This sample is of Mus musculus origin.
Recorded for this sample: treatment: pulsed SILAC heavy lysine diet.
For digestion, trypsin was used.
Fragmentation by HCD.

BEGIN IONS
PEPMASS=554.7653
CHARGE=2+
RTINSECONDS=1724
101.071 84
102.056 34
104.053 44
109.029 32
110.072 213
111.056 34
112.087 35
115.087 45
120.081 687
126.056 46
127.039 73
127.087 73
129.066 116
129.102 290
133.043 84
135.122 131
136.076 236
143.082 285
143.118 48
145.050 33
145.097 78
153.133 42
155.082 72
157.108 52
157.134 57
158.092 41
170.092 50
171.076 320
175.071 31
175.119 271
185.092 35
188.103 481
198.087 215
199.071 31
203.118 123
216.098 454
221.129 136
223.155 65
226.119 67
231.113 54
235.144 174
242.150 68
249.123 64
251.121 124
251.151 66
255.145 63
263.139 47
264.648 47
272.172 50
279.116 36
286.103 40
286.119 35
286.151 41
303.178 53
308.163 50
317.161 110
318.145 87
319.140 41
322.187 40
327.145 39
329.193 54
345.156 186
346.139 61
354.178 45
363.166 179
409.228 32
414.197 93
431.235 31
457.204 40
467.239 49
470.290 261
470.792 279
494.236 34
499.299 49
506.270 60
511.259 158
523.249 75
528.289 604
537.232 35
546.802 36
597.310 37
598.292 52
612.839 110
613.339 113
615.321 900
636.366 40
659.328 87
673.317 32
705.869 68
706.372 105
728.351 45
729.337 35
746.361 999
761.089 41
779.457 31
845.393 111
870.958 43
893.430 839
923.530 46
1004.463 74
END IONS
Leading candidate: NTFMSPQQR 99%
Molecular formula: C46H73N15O15S | Calculated mass: 1107.5131 Da | Mass error: +2.6 ppm | Bond coverage: 7 of 8 | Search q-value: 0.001 | Source protein: Matrix Gla protein (Mgp, P19788) | Taxon: Mus musculus | Measured neutral mass: 1107.516 Da | Specificity: one end was not made by the enzyme
Ion assignments:
101.071,Q immonium
104.053,M immonium
112.087,R-NH3 immonium
120.081,F immonium
157.108,y1-H2O
158.092,y1-NH3
175.119,y1
185.092,int(SP)
188.103,a2
198.087,b2-H2O
199.071,b2-NH3
216.098,b2
221.129,int(TF-CO)
226.119,int(PQ)
231.113,int(TF-H2O)
249.123,int(TF)
251.121,int(FM-CO)
264.648,y4++
279.116,int(FM)
286.151,y2-NH3
303.178,y2
308.163,y5++
345.156,b3-H2O
346.139,b3-NH3
354.178,int(PQQ)
363.166,b3
431.235,y3
511.259,y4-NH3
528.289,y4
597.310,y5-H2O
598.292,y5-NH3
615.321,y5
728.351,y6-H2O
729.337,y6-NH3
746.361,y6
893.430,y7